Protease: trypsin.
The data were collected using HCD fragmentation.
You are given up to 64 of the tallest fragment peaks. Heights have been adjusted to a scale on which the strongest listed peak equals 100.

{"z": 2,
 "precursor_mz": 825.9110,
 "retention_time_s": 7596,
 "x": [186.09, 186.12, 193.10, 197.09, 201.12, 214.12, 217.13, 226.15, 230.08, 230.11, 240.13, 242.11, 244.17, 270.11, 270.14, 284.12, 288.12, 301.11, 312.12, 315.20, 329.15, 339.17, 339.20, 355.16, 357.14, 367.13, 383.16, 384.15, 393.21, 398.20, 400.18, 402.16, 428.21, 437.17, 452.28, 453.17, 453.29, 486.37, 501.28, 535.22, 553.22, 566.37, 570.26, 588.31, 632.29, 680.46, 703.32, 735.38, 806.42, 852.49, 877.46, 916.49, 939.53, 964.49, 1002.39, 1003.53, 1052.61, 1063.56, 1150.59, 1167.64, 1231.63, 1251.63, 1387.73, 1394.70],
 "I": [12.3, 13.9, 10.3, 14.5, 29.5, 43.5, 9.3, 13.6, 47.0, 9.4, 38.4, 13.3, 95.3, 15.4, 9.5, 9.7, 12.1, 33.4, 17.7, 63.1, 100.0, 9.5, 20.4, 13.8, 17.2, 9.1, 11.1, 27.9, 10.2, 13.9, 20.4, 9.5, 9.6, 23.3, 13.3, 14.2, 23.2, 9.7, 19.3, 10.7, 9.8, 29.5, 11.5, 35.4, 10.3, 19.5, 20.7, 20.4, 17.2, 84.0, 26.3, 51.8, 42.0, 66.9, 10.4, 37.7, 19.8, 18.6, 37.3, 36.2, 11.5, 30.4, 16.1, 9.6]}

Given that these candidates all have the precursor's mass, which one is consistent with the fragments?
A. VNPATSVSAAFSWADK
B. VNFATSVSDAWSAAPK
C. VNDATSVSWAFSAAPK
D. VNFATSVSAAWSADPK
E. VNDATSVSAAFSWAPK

Option E. b and y ions matched: 1 for A, 3 for B, 10 for C, 3 for D and 14 for E.

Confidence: secure
Explained peaks:
m/z 186.12: a2
m/z 197.09: b2-NH3
m/z 214.12: b2
m/z 226.15: y2-H2O
m/z 230.08: int(ND)
m/z 230.11: int(SAA)
m/z 244.17: y2
m/z 270.11: int(DAT-H2O)
m/z 288.12: int(DAT)
m/z 301.11: int(NDA)
m/z 312.12: b3-NH3
m/z 315.20: y3
m/z 329.15: b3
m/z 383.16: b4-NH3
m/z 400.18: b4
m/z 402.16: int(NDAT)
m/z 501.28: y4
m/z 570.26: b6-H2O
m/z 588.31: y5
m/z 735.38: y6
m/z 806.42: y7
m/z 877.46: y8
m/z 964.49: y9
m/z 1063.56: y10
m/z 1150.59: y11
m/z 1251.63: y12
Looks chimeric with: VTGYDLSPEM[+15.9949]LAIAR, 2+, precursor 826.42. Ions: b2 201.12, y8 916.49, y9 1003.53, y11 1231.63, y12 1394.70